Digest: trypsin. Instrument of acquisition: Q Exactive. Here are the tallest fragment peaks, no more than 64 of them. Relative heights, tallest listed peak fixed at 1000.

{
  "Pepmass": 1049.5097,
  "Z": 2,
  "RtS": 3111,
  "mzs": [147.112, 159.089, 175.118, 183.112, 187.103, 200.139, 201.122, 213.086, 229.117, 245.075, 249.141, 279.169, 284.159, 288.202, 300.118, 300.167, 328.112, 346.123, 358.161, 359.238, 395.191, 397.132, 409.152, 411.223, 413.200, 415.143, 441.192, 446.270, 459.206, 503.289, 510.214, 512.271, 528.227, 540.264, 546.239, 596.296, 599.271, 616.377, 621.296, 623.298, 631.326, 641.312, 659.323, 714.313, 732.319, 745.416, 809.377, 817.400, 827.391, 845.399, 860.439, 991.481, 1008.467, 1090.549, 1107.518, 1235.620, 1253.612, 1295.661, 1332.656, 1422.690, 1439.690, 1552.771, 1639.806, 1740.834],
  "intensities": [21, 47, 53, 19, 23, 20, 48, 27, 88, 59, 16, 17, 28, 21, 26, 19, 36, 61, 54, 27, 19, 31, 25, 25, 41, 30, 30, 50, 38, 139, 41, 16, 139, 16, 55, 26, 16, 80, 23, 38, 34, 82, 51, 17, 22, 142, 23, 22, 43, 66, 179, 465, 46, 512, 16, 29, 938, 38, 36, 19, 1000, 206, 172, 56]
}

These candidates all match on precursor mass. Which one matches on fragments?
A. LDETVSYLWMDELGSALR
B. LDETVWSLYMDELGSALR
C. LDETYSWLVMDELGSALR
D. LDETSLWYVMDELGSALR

D (LDETSLWYVMDELGSALR). Matched b and y ions by option: 15 for A, 15 for B, 17 for C and 22 for D.

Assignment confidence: 99%
Fragment ions:
1439.690  y(12)
1253.612  y(11)
1090.549  y(10)
991.481  y(9)
1552.771  y(13)
860.439  y(8)
1639.806  y(14)
745.416  y(7)
528.227  b(5)-H2O
503.289  y(5)
229.117  b(2)
641.312  b(6)-H2O
616.377  y(6)
845.399  b(7)
346.123  internal DET
245.075  internal DE
546.239  b(5)
358.161  b(3)
175.118  y(1)
659.323  b(6)
446.270  y(4)
201.122  a(2)
159.089  W immonium
1008.467  b(8)
827.391  b(7)-H2O
459.206  b(4)
328.112  internal DET-H2O
631.326  a(6)
441.192  b(4)-H2O
359.238  y(3)
817.400  a(7)
288.202  y(2)
300.167  internal LW
1107.518  b(9)